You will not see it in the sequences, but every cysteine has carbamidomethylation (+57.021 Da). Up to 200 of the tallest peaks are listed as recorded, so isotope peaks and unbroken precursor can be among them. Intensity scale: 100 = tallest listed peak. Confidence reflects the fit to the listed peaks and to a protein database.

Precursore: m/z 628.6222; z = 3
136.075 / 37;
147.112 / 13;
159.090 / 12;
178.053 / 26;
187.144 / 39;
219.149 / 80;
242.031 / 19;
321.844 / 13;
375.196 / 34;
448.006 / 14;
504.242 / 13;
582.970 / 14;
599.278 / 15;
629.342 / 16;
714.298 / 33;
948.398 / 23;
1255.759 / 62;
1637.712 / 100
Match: FVPERTDDYAWENNK (prob. 0.90)
Formula: C84H118N22O28
Error: -2.0 ppm
Explained intensity: 54%
Cleavages seen: 4 of 14
Precursor neutral mass: 1882.845 Da
Residues the ladder does not order: F1-V2, P3-W11
Fragment ions: 1637.712 = y13; 219.149 = a2; 136.075 = Imm-Y; 375.196 = y3; 599.278 = int(PERTD); 504.242 = y4; 147.112 = y1; 159.090 = Imm-W

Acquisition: Sample: Flavobacterium johnsoniae. Sample details: strain: CJ1827 (streptomycin-resistant derivative of ATCC 17061); material: cell lysate; medium: Casitone Yeast Extract (CYE); extract: anti-GFP co-immunoprecipitation after DSSO cross-linking. Protease for the digest: trypsin. What were the spectra measured on? Q Exactive Plus. These are deconvoluted peaks, so an ion of higher charge, the precursor included, can appear at its 1+ m/z.